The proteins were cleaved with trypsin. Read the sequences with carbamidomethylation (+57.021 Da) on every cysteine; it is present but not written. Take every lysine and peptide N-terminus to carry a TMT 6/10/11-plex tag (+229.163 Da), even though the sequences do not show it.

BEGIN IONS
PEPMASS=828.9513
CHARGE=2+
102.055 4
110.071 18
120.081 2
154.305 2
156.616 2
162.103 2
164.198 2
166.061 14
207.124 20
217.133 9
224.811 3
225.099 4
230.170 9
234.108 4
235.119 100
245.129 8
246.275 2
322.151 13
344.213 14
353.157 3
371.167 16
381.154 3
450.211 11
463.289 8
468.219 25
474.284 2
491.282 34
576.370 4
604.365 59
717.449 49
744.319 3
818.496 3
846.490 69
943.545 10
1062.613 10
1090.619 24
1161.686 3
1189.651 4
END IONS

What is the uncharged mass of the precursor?
Computed: 1655.888 Da. Method: (m/z − 1.00728) × 2.

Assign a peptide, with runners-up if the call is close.
NFLIEPFVPHSQ
Confidence in the match: 99%
Competing matches: n/a

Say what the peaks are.
imm(E) 102.055, imm(H) 110.071, imm(F) 120.081, int(PH-CO) 207.124, int(PF-CO) 217.133, int(HS) 225.099, cleaved tag 230.170, y2 234.108, int(PH) 235.119, int(PF) 245.129, int(PHS) 322.151, b1 344.213, y3-H2O 353.157, y3 371.167, y4-H2O 450.211, a2 463.289, y4 468.219, b2 491.282, a3 576.370, b3 604.365, b4 717.449, a5 818.496, b5 846.490, b6 943.545, a7 1062.613, b7 1090.619